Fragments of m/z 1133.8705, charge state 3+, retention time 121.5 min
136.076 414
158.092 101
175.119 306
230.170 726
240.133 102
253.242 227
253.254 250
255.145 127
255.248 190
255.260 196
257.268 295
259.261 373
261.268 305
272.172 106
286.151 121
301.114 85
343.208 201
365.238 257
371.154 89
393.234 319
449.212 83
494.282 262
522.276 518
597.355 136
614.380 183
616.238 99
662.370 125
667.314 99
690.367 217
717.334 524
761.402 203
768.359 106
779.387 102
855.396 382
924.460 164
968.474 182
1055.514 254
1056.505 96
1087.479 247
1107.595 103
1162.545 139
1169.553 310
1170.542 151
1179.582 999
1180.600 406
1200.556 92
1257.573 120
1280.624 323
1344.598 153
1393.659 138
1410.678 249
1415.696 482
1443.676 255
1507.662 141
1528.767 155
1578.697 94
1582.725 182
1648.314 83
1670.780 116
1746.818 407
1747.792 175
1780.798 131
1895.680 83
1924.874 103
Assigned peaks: 175.119 y1 +R, 667.314 y5, 768.359 y6 +T, 855.396 y7 +S, 968.474 y8 +I, 1055.514 y9 +S, 1169.553 y10 +N, 1410.678 y12 +QL, 1582.725 y14 +GD, 1507.662 y26^2, 614.380 b3 +(tmt)-RLD, 343.208 b4^2 +A, 1179.582 b8, 1280.624 b9 +T, 1443.676 b10 +Y, 158.092 y1-NH3, 286.151 y2-NH3, 449.212 y3-NH3, 1393.659 y12-NH3, 597.355 b3-NH3, 1162.545 b8-NH3, 1415.696 a10, 301.114 internal GDQ, 136.076 imm Y, 230.170 whole tag
Top candidate: (tmt)-RLDAYSEDTYINM(ox)GDQLNSISTNSYQR
Conf.: very high, 99%
Monoisotopic mass: 3398.5888 Da; Precursor mass error: +0.3 ppm; Explained intensity: 46%; Backbone bonds with an ion: 15 of 26
Likely also present: (tmt)-YEPAAYSGLPSADNMEAPR [z=2] - 272.172 y2, 522.276 b2, 690.367 b4, 717.334 y6, 761.402 b5, 924.460 b6, 1087.479 y10, 1200.556 y11

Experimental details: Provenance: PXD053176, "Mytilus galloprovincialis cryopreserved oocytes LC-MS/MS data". Species sampled: Mytilus galloprovincialis. Sample conditions: material: oocytes; multiplexed conditions: seawater control, DMSO 1.5 M, ethylene glycol 1.5 M, each cryoprotectant with flash freezing or monitored slow freezing; fraction: 3. Protease for the digest: trypsin. Spectra were acquired on LTQ Orbitrap Elite.